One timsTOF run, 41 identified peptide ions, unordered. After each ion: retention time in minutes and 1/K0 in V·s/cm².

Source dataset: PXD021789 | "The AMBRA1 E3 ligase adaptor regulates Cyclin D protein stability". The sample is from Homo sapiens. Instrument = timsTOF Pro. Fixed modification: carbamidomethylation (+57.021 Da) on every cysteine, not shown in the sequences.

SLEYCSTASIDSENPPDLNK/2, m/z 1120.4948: 18.1 min, 1/K0 1.202
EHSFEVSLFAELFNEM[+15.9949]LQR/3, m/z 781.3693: 36.2 min, 1/K0 0.947
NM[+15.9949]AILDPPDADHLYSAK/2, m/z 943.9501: 18.6 min, 1/K0 1.179
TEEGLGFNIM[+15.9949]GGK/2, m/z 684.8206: 17.7 min, 1/K0 0.962
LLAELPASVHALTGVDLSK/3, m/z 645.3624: 27.3 min, 1/K0 0.889
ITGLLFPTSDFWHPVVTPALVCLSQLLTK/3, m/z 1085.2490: 45.8 min, 1/K0 1.137
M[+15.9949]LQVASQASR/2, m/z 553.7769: 6.1 min, 1/K0 0.863
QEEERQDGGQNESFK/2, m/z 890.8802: 2.6 min, 1/K0 1.055
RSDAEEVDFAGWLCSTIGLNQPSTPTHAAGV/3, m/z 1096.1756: 33.2 min, 1/K0 1.090
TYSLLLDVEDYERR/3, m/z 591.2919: 25.4 min, 1/K0 0.880
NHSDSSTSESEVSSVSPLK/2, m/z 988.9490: 12.1 min, 1/K0 1.153
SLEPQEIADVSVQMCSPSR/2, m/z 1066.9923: 23.1 min, 1/K0 1.207
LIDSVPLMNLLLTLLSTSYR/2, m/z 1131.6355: 47.1 min, 1/K0 1.231
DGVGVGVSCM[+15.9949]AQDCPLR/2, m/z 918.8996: 15.9 min, 1/K0 1.095
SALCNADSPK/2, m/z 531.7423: 3.2 min, 1/K0 0.879
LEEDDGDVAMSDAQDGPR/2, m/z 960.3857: 12.8 min, 1/K0 1.123
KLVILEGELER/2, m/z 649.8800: 18.9 min, 1/K0 0.984
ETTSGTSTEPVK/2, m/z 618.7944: 0.5 min, 1/K0 0.883
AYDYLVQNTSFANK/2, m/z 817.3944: 19.3 min, 1/K0 1.058
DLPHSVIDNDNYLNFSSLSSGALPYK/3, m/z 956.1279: 30.6 min, 1/K0 1.043
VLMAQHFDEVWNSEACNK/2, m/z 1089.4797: 21.1 min, 1/K0 1.246
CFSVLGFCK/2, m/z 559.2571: 22.1 min, 1/K0 0.886
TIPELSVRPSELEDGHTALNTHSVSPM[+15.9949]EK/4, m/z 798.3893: 20.0 min, 1/K0 1.005
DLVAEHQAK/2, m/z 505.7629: 1.6 min, 1/K0 0.862
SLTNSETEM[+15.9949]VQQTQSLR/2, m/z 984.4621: 13.2 min, 1/K0 1.138
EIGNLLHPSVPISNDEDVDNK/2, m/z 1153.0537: 21.3 min, 1/K0 1.247
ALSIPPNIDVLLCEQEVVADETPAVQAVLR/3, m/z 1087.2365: 40.0 min, 1/K0 1.109
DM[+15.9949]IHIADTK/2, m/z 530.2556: 6.9 min, 1/K0 0.862
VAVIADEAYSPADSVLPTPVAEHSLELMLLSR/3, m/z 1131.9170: 36.9 min, 1/K0 1.175
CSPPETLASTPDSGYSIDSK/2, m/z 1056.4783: 18.1 min, 1/K0 1.190
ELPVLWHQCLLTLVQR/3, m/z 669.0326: 31.6 min, 1/K0 0.871
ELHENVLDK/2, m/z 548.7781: 7.7 min, 1/K0 0.881
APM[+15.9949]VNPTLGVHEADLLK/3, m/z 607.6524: 20.7 min, 1/K0 0.949
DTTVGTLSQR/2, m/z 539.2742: 8.0 min, 1/K0 0.862
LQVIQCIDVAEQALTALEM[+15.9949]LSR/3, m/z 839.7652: 44.9 min, 1/K0 1.042
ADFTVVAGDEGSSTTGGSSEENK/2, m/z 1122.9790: 13.9 min, 1/K0 1.215
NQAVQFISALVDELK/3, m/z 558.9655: 39.5 min, 1/K0 0.862
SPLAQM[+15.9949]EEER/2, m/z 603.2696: 5.4 min, 1/K0 0.932
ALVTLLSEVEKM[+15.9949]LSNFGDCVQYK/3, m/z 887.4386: 28.0 min, 1/K0 1.002
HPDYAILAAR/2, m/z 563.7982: 13.9 min, 1/K0 0.904
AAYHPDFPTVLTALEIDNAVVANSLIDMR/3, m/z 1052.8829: 41.2 min, 1/K0 1.078